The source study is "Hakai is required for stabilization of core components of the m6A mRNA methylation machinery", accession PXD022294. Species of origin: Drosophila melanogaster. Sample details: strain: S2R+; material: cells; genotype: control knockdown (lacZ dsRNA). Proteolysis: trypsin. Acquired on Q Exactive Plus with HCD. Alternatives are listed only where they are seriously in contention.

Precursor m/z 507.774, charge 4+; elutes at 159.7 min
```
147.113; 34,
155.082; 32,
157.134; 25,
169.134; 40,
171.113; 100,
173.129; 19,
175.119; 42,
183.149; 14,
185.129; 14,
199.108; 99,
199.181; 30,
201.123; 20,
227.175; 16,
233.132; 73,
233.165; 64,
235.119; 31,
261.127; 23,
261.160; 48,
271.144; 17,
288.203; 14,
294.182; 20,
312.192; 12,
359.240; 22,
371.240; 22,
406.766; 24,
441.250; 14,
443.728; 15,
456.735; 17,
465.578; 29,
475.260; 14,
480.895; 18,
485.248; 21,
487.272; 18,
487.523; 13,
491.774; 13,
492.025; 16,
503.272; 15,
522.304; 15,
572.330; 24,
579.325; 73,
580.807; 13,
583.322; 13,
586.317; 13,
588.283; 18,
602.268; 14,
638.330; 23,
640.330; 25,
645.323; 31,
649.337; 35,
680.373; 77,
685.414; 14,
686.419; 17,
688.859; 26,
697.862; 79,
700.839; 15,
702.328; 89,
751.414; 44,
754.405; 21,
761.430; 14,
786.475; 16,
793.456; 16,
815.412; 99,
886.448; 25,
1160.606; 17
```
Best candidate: M(+15.99)LFILPHTEHLTGYALR [99%]
Modifications: oxidation on M1; Formula: C94H146N24O24S; Intensity explained: 34%; Backbone bonds with an ion: 12 of 16; Order not fixed by the main ion series: M1-L2, F3-I4, T8-H10
Fragment ions: 175.119 = y1, 233.132 = a2, 261.127 = b2, 288.203 = y2, 359.240 = y3, 465.578 = y12³⁺, 491.774 = prec-CH4SO⁴⁺, 492.025 = prec-CH4SO⁴⁺+i, 503.272 = y13³⁺, 522.304 = y4, 579.325 = y5, 580.807 = y10²⁺, 602.268 = int. PHTEH, 640.330 = y11-H2O²⁺, 649.337 = y11²⁺, 680.373 = y6, 688.859 = y12-H2O²⁺, 697.862 = y12²⁺, 754.405 = y13²⁺, 793.456 = y7, 1160.606 = y10